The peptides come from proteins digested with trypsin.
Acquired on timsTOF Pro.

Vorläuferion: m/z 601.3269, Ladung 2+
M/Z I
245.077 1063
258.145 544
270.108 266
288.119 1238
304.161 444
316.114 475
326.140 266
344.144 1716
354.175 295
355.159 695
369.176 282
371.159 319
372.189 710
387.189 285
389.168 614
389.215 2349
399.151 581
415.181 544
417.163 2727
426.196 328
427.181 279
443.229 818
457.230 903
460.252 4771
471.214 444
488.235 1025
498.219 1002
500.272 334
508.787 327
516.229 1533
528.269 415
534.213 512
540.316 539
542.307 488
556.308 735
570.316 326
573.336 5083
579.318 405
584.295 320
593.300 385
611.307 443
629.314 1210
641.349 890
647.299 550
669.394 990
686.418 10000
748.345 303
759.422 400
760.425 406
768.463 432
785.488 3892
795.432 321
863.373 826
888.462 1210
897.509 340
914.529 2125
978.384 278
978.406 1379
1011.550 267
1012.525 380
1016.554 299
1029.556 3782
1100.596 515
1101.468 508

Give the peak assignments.
y3 +NQK (389.215); y4 +A (460.252); y5 +L (573.336); y6 +L (686.418); y7 +V (785.488); y8 +E (914.529); y9 +D (1029.556); y10 +A (1100.596); b3 +TAD (288.119); b4 +E (417.163); b5 +V (516.229); b6 +L (629.314); y2-NH3 (258.145); y3-NH3 (372.189); y4-NH3 (443.229); y5-NH3 (556.308); y6-NH3 (669.394); y7-NH3 (768.463); y8-NH3 (897.509); y9-H2O (1011.550); y9-NH3 (1012.525); b3-H2O (270.108); b4-H2O (399.151); b5-H2O (498.219); b6-H2O (611.307); b8-H2O (795.432); a4 (389.168); a5 (488.235); int. DE (245.077); int. ADE (316.114); int. DEV (344.144); int. ADEV (415.181); int. DEVL (457.230)

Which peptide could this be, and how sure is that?
TADEVLLANQK (0.99)